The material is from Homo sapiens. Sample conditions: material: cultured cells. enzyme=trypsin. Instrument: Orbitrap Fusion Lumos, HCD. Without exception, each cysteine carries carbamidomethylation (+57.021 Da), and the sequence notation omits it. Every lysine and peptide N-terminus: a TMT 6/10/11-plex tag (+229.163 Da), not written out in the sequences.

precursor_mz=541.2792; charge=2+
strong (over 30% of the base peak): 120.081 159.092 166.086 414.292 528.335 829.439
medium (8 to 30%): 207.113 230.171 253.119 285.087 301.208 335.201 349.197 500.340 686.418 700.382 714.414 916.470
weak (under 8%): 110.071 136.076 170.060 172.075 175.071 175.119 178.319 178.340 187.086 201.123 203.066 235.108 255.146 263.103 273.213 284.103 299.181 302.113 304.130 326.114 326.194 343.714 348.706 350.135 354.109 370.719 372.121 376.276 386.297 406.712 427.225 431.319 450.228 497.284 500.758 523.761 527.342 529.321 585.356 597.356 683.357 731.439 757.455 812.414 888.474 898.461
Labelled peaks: 166.086 (y1) | 253.119 (y2) | 301.208 (b1) | 414.292 (b2) | 528.335 (b3) | 714.414 (b4) | 829.439 (b5) | 916.470 (b6) | 235.108 (y2-H2O) | 350.135 (y3-H2O) | 812.414 (b5-NH3) | 898.461 (b6-H2O) | 273.213 (a1) | 386.297 (a2) | 500.340 (a3) | 686.418 (a4) | 888.474 (a6) | 175.071 (int(DS-CO)) | 203.066 (int(DS)) | 302.113 (int(WD)) | 120.081 (F immonium) | 159.092 (W immonium) | 230.171 (cleaved tag)
Proposed sequence: ALNWDSF
Confidence: 0.98
Mods: only the fixed ones
Calculated monoisotopic mass: 1080.5443 Da
Backbone bonds with an ion: 6 of 6
Observed mass: 1080.544 Da
Stretches of unproven order: none